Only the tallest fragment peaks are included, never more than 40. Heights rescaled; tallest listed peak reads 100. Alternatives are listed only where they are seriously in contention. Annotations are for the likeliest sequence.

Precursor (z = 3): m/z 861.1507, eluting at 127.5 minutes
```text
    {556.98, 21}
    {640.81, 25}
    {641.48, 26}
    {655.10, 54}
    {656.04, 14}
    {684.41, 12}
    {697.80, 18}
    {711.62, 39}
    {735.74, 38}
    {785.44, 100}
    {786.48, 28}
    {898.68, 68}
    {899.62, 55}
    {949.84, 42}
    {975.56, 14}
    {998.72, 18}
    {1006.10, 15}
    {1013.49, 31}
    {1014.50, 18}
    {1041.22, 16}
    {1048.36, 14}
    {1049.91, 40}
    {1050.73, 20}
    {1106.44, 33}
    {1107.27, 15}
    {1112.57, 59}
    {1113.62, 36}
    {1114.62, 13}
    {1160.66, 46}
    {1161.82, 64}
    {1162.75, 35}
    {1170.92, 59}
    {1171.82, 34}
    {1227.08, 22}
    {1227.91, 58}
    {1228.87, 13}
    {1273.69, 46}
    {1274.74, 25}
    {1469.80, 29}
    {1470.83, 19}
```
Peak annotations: y7 at 785.44, y9 at 1013.49, y10 at 1160.66, y11 at 1273.69, y13 at 1469.80, y13^2+ at 735.74, y17^2+ at 949.84, y18^2+ at 1006.10, y19^2+ at 1049.91, y20^2+ at 1106.44, y21^2+ at 1170.92, y22^2+ at 1227.08, b6 at 684.41, b9 at 975.56, b10 at 1112.57, b10^2+ at 556.98, b12^2+ at 655.10, b13^2+ at 711.62, b21^2+ at 1161.82, y8 or b16^2+ at 898.68, y7 isotope at 786.48, y9 isotope at 1014.50, b10 isotope at 1113.62, y11 isotope at 1274.74, y13 isotope at 1470.83
Suggested sequence: KLELSLGFSHPVIFDIPEGIEIK (0.99)
Calculated monoisotopic mass: 2580.4203 Da
Error: +3.8 ppm
Share of listed intensity explained: 72%
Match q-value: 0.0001
Taxon: Bdellovibrio bacteriovorus

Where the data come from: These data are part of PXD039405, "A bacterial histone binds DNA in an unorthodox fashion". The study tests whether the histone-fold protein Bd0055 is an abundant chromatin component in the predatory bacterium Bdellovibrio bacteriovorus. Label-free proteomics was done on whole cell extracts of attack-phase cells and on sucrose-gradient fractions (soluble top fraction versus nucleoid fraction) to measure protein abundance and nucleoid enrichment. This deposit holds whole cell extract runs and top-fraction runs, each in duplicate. Conditions of this sample: organism: Bdellovibrio bacteriovorus; material: cells; extract: sucrose gradient top fraction (soluble cytosolic proteins); method: LTQ Orbitrap Velos, CID, 120 min stepped gradient. Proteolytic enzyme: trypsin. Fragmentation method: CID. The fragment scans are low resolution (about ±0.5 m/z).